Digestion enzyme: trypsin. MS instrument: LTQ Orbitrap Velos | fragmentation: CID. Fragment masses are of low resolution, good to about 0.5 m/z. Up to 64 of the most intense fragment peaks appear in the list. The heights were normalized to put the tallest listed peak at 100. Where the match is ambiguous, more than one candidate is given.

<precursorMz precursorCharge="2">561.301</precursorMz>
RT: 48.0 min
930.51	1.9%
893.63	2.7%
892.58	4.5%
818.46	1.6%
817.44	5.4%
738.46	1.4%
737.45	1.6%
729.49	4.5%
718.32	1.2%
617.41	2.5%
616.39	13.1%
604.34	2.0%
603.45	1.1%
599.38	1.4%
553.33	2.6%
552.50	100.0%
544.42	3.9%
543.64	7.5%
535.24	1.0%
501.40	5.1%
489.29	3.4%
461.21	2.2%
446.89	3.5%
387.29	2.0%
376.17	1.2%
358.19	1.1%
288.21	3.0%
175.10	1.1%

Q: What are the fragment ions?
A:
288.21	y2
387.29	y3
501.40	y4
616.39	y5
729.49	y6
892.58	y7
446.89	y7++
376.17	b3-NH3
489.29	b4-NH3
604.34	b5-NH3
718.32	b6-NH3
817.44	b7-NH3
930.51	b8-NH3
552.50	prec-H2O++
617.41	y5 isotope
818.46	b7-NH3 isotope
893.63	y7 isotope

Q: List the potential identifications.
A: QTYLDNVLR (confidence 99%)